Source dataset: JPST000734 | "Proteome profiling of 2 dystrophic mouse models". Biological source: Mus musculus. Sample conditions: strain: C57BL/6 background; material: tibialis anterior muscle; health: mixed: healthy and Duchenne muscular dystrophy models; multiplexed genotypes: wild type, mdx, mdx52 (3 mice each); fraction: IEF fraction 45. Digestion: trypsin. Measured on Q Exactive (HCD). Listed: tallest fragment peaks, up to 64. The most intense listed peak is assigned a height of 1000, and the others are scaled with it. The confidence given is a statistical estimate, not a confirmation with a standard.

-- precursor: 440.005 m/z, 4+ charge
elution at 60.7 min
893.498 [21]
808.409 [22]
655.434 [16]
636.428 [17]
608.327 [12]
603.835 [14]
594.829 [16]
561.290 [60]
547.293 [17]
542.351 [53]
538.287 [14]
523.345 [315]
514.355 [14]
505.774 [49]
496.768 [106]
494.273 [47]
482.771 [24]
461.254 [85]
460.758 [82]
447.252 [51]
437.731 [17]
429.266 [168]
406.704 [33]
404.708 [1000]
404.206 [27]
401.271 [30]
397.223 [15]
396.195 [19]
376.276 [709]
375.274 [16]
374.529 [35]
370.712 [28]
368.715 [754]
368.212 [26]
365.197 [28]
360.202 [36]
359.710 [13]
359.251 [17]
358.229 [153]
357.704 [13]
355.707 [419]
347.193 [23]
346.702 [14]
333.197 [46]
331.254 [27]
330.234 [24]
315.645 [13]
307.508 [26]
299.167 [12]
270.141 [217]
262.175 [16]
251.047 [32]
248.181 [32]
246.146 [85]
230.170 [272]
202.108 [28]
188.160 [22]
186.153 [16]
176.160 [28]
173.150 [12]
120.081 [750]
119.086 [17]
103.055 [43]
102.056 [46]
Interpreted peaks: 102.056 = Imm-E, 120.081 = Imm-F, 230.170 = cleaved tag, 262.175 = y2(2+), 330.234 = a1, 358.229 = b1, 359.251 = y1-NH3, 376.276 = y1, 401.271 = a2, 429.266 = b2, 514.355 = a3, 523.345 = y2, 542.351 = b3, 608.327 = y8(2+), 636.428 = y3, 655.434 = b4, 808.409 = b5
Proposed sequence: [TMT6plex]-QALLDIAELFK[TMT6plex] and a calcium ion in place of two protons (+37.947 Da), position not fixed by the fragments, high
Protein: Carnitine O-palmitoyltransferase 1, muscle isoform (Cpt1b, Q924X2); Species: Mus musculus